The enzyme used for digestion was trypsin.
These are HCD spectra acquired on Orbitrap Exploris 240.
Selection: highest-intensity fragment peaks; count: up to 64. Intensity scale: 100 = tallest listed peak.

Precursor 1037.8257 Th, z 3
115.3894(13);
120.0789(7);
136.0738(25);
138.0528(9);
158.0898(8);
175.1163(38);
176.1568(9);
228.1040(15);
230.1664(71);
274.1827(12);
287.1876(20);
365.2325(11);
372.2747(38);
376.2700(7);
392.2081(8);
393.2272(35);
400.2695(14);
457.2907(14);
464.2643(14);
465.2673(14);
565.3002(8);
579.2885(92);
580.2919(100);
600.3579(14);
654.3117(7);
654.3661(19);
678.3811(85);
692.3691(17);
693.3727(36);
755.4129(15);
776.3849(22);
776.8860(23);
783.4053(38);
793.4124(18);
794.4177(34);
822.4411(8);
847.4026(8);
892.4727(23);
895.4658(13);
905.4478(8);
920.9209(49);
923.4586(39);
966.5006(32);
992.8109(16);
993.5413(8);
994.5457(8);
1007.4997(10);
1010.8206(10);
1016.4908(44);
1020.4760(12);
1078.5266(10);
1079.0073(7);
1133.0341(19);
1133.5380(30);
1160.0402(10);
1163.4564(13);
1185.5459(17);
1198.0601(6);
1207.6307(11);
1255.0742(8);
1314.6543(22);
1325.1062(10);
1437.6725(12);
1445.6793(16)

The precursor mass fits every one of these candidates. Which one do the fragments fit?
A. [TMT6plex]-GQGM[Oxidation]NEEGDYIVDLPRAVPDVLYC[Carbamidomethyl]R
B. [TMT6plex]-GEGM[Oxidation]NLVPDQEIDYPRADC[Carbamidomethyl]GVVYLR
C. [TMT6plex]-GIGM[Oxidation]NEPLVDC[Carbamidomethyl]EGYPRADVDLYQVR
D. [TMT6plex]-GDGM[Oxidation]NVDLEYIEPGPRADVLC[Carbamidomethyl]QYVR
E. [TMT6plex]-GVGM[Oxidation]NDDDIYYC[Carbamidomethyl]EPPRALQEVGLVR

Candidate C, [TMT6plex]-GIGM[Oxidation]NEPLVDC[Carbamidomethyl]EGYPRADVDLYQVR. The matched b and y ions number 2 for A, 4 for B, 15 for C, 4 for D and 3 for E.

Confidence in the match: 0.99
Fragment ions:
136.0738	imm Y
158.0898	y1-17
175.1163	y1
230.1664	cleaved tag
274.1827	y2
287.1876	b1
372.2747	a2
400.2695	b2
457.2907	b3
565.3002	y4
654.3117	PRADVD internal
654.3661	b5-64
678.3811	y5
776.3849	y13^2+
776.8860	y13^2+ 13C
783.4053	b6-64
793.4124	y6
847.4026	b6
892.4727	y7
920.9209	y15^2+
993.5413	b8-64
994.5457	b8-64 13C
1007.4997	y8
1016.4908	prec-64^3+
1078.5266	y9
1133.0341	y19^2+
1133.5380	y19^2+ 13C
1160.0402	b19^2+
1207.6307	b10-64
1314.6543	y11-17